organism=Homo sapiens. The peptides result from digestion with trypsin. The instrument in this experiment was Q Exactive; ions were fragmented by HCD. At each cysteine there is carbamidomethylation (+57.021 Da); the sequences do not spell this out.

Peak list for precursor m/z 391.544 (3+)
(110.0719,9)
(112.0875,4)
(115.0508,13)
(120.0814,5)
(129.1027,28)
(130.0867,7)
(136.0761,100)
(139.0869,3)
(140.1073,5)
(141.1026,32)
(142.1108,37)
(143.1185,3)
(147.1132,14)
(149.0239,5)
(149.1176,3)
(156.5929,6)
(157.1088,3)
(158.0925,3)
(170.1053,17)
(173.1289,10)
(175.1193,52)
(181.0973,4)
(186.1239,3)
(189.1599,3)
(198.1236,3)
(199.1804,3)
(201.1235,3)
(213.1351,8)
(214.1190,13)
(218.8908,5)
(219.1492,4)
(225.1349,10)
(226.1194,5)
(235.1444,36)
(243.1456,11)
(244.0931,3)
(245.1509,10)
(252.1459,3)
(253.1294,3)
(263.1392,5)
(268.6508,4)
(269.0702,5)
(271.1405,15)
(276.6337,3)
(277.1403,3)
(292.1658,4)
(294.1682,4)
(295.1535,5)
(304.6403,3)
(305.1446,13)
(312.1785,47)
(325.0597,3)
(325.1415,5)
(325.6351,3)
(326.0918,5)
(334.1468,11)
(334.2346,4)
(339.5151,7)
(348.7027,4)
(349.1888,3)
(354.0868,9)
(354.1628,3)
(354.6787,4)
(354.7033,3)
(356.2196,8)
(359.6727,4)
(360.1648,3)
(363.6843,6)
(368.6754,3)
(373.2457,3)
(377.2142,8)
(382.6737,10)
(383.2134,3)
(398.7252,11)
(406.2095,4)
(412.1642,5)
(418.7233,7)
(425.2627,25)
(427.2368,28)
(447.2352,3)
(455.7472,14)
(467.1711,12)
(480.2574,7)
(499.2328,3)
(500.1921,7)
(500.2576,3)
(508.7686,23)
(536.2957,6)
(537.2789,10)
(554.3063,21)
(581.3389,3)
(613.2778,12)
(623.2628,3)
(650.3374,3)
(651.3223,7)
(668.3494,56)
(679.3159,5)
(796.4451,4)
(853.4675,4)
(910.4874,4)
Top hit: VYK[GG]NELHR
Assignment confidence: confident, 99%
Share of listed intensity explained: 44%; Protein: Mitofusin-2 (MFN2, O95140); Protein's organism: Homo sapiens; Order not fixed by the main ion series: none
Ions assigned:
| m/z | ion |
|---|---|
| 110.0719 | immonium H |
| 112.0875 | immonium R-NH3 |
| 136.0761 | immonium Y |
| 156.5929 | y2²⁺ |
| 157.1088 | y1-H2O |
| 158.0925 | y1-NH3 |
| 175.1193 | y1 |
| 213.1351 | y3²⁺ |
| 235.1444 | a2 |
| 244.0931 | int. NE |
| 263.1392 | b2 |
| 268.6508 | y4-H2O²⁺ |
| 294.1682 | y2-H2O |
| 295.1535 | y2-NH3 |
| 312.1785 | y2 |
| 406.2095 | int. YK[GG] |
| 425.2627 | y3 |
| 447.2352 | y6-NH3²⁺ |
| 455.7472 | y6²⁺ |
| 536.2957 | y4-H2O |
| 537.2789 | y7²⁺ |
| 554.3063 | y4 |
| 650.3374 | y5-H2O |
| 651.3223 | y5-NH3 |
| 668.3494 | y5 |
| 910.4874 | y6 |